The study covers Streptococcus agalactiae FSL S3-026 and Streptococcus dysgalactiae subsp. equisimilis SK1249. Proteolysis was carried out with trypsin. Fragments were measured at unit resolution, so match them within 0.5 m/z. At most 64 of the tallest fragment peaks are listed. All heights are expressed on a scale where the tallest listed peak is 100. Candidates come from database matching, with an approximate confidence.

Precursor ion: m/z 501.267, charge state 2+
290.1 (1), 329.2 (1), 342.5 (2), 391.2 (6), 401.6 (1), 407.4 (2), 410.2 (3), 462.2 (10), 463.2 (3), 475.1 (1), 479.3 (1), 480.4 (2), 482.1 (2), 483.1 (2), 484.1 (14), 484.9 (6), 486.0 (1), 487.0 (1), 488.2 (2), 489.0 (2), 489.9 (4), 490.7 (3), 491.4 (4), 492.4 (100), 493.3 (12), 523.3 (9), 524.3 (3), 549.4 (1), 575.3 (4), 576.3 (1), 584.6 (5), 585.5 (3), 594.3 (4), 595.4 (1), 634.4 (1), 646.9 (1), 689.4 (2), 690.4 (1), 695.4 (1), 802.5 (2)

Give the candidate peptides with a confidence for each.
  QALNLATDR: high

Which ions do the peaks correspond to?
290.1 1 ?
329.2 1 ?
342.5 2 ?
391.2 6 y3
401.6 1 ?
407.4 2 ?
410.2 3 b4-NH3
462.2 10 y4
463.2 3 y4 isotope
475.1 1 ?
479.3 1 ?
480.4 2 ?
482.1 2 ?
483.1 2 ?
484.1 14 ?
484.9 6 ?
486.0 1 ?
487.0 1 ?
488.2 2 ?
489.0 2 ?
489.9 4 ?
490.7 3 ?
491.4 4 ?
492.4 100 prec-H2O++
493.3 12 ?
523.3 9 b5-NH3
524.3 3 b5-NH3 isotope
549.4 1 ?
575.3 4 y5
576.3 1 y5 isotope
584.6 5 ?
585.5 3 ?
594.3 4 b6-NH3
595.4 1 b6-NH3 isotope
634.4 1 ?
646.9 1 ?
689.4 2 y6
690.4 1 y6 isotope
695.4 1 ?
802.5 2 y7

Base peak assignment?
m/z 492.4 represents prec-H2O++, namely the whole peptide after loss of water.

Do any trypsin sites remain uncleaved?
The peptide contains none.